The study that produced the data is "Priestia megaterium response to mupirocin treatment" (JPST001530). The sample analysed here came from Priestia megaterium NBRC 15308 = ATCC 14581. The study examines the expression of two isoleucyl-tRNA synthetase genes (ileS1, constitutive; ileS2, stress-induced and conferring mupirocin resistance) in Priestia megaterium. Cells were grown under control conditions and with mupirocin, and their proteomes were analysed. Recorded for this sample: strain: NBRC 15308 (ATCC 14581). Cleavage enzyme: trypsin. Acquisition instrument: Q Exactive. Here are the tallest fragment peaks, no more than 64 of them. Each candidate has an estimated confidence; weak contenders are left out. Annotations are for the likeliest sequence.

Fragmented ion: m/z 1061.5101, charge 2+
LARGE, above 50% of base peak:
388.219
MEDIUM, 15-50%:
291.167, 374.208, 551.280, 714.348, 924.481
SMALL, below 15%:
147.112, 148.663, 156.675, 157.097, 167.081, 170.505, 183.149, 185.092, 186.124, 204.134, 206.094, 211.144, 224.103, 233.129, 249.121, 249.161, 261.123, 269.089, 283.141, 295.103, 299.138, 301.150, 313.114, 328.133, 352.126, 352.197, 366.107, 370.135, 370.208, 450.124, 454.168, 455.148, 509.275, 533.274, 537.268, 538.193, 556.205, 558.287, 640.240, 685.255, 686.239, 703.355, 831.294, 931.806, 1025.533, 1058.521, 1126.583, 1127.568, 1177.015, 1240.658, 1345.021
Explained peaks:
147.112 y1
157.097 PS-CO internal
167.081 PS-H2O internal
183.149 PI-CO internal
185.092 PS internal
186.124 y2-H2O
204.134 y2
211.144 PI internal
233.129 YP-CO internal
249.121 TF internal
261.123 YP internal
291.167 y3
370.208 y4-H2O
374.208 PIY internal
388.219 y4
454.168 b5-H2O
455.148 b5-NH3
533.274 y5-H2O
537.268 PIYY internal
551.280 y5
556.205 b6-NH3
714.348 y6
924.481 y8
1025.533 y9
1126.583 y10
Best hit: ADGNNTFYITTPIYYPSGK (near certain, 99%)
Formula: C98H140N22O31
Explained intensity: 74%
Cleavages seen: 9 of 18
Precursor neutral mass: 2121.006 Da